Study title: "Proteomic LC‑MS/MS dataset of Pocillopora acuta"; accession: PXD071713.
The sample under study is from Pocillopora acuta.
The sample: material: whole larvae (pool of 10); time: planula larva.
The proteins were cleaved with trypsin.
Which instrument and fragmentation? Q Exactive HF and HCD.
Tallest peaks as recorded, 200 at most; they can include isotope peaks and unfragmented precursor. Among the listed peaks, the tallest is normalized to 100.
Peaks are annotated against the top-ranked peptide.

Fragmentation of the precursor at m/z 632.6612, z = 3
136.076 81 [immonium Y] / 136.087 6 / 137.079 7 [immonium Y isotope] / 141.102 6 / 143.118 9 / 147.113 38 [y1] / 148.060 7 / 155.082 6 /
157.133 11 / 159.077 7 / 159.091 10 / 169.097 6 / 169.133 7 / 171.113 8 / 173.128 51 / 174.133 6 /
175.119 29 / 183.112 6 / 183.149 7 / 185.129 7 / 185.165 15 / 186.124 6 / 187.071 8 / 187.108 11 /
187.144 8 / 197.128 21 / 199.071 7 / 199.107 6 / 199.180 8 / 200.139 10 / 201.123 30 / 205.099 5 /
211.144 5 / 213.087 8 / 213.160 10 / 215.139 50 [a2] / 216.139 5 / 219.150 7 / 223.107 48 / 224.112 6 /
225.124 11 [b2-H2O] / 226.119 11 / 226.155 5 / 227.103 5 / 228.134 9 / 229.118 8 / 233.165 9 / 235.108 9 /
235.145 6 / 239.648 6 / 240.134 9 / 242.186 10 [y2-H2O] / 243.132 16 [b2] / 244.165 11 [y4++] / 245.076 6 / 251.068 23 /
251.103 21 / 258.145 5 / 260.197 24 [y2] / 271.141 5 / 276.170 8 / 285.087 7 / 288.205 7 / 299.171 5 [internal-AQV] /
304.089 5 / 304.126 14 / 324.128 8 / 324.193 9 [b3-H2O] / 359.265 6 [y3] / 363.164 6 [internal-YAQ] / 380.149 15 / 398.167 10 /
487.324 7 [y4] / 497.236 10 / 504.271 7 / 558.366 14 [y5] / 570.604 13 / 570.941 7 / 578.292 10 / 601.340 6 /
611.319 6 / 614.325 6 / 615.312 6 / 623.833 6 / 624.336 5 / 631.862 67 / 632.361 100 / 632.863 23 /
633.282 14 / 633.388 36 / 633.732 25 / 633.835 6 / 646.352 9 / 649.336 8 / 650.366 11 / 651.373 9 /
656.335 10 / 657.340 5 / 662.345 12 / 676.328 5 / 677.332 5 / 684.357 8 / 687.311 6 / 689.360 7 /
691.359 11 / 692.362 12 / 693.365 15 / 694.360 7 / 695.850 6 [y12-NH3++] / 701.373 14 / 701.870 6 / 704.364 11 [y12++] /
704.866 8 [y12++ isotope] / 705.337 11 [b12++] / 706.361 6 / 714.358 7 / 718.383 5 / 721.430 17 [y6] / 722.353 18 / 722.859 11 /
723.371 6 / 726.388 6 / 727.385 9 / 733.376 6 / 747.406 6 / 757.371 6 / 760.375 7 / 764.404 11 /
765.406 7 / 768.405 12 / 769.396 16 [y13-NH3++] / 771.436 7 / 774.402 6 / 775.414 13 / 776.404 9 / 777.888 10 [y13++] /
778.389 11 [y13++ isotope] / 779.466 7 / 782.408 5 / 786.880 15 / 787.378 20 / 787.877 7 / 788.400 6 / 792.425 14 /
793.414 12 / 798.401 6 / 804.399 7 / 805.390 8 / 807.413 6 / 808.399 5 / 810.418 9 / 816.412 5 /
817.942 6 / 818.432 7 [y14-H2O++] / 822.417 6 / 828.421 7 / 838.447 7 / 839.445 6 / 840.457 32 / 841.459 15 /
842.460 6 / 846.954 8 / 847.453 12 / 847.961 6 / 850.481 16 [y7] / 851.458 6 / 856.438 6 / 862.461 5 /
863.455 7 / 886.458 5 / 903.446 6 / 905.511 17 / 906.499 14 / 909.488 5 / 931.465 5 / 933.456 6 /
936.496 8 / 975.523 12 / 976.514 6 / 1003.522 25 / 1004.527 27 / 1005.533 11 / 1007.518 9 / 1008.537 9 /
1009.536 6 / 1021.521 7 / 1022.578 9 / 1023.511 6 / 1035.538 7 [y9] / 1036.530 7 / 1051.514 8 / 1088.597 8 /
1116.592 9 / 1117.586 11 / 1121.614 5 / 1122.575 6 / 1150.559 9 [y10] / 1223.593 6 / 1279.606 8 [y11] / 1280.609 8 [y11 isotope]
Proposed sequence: ELVFKEDGQEYAQVLK
Confidence in the match: very strong
Formula: C86H134N20O28; Monoisotopic mass: 1894.9676 Da; Mass error: -3.1 ppm; Cleavages seen: 13 of 15; Residues the ladder does not order: E1-L2, G8-Q9